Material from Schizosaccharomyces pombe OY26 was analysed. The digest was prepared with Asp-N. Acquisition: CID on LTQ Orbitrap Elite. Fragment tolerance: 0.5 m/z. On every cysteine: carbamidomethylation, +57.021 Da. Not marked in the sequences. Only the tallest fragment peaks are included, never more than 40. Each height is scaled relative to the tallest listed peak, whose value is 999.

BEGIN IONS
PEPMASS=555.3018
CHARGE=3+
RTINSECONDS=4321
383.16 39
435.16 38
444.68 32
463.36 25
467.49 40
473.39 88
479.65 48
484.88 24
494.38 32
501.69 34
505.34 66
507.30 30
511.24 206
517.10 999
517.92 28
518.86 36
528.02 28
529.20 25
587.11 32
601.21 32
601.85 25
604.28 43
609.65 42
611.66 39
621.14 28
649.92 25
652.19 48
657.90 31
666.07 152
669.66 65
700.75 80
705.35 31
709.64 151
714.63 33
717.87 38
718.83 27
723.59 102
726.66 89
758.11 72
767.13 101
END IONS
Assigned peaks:
- 463.36: y4
- 517.10: y13 3+
- 723.59: b12 2+
- 726.66: y12 2+
- 767.13: b13 2+
Proposed sequence: DPNTRKFSRVPFSL (99%)
Modifications: none | Elemental formula: C75H118N22O21 | Explained intensity: 42% | Cleavages seen: 5 of 13 | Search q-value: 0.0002 | Source protein: Probable 6-phosphofructo-2-kinase PB17E12.14c (SPAPB17E12.14c, Q8TFH0) | Residues: 655-668 | Taxon: Schizosaccharomyces pombe